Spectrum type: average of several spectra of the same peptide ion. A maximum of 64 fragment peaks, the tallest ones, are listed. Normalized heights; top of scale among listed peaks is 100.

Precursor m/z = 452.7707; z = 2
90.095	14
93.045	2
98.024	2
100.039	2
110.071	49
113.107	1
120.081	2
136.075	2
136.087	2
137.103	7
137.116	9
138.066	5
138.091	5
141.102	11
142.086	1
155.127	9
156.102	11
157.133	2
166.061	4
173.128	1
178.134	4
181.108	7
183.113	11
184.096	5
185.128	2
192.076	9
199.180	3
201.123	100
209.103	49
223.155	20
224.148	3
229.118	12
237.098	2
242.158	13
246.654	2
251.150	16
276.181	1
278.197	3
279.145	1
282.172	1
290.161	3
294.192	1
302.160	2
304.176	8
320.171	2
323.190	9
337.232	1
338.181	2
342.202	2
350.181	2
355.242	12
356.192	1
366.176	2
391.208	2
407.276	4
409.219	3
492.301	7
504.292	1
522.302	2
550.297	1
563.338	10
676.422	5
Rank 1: DLIAHISK[+8.0142]
Reliability: near certain
Modified residues: a heavy SILAC label on K8; Backbone bonds with an ion: 6 of 7; Taxon: Escherichia coli
Peak identities: {"y1": 155.127, "y2": 242.158, "y3": 355.242, "y4": 492.301, "y4++": 246.654, "y5": 563.338, "y5++": 282.172, "y6": 676.422, "b2": 229.118, "b3": 342.202, "b5": 550.297, "y1-H2O": 137.116, "y2-H2O": 224.148, "y3-H2O": 337.232, "b6-H2O++": 323.190, "a2": 201.123, "a5": 522.302, "int IA-CO": 157.133, "int AH-CO": 181.108, "int IA": 185.128, "int AH": 209.103, "int HI-CO": 223.155, "int HI": 251.150, "int HIS-H2O": 320.171, "int HIS": 338.181, "int AHIS": 409.219, "Imm-H": 110.071}

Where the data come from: The sample was prepared from Escherichia coli. Dissociation method: HCD.